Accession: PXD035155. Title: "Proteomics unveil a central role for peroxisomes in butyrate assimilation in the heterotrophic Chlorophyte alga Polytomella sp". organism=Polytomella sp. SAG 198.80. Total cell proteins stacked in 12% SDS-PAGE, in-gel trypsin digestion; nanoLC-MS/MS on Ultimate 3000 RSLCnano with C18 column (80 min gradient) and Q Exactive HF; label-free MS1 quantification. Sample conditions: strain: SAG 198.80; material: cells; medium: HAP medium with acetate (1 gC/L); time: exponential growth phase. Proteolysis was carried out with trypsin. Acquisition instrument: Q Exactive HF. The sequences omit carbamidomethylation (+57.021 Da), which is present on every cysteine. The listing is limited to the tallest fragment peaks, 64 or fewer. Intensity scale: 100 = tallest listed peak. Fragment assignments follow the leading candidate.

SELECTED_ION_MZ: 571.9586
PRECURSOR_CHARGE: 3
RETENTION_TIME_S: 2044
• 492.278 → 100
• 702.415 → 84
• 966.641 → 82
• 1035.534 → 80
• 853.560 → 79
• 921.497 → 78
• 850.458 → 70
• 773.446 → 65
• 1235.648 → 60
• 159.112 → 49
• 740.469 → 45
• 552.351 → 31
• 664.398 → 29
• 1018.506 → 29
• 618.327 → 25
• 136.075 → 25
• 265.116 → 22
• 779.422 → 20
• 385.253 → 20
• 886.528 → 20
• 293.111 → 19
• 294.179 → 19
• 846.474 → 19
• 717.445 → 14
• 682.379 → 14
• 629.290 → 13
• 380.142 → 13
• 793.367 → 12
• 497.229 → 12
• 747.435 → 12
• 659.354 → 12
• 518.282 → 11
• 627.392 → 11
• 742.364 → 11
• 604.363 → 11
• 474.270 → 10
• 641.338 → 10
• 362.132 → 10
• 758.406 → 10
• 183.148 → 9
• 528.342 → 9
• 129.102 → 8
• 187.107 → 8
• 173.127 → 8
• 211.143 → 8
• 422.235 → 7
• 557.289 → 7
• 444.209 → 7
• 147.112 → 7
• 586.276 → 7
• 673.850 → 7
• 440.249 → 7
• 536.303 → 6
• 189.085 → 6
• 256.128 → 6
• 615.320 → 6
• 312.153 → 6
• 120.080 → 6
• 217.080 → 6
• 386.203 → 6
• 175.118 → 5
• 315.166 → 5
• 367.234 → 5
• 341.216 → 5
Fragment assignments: 120.080: immonium F, 129.102: y1-18, 136.075: immonium Y, 147.112: y1, 159.112: a2, 187.107: b2, 294.179: y2, 315.166: int. SLN, 362.132: int. YES-18, 380.142: int. YES, 386.203: int. SLNA, 444.209: int. ESLN, 536.303: y4, 618.327: y11(2+), 664.398: y5, 673.850: y12-18(2+), 779.422: y6, 793.367: b7, 850.458: y7, 921.497: y8, 1018.506: y9-17, 1035.534: y9, 1235.648: y11
Possible identities: {"SVYESLNAADKEIFK": 0.99}
Elemental formula: C77H120N18O26
Precursor mass error: -4.7 ppm
Intensity explained: 41%
Bond coverage: 10 of 14
Residues the ladder does not order: S1-V2, Y3-E4, S5-L6, E12-I13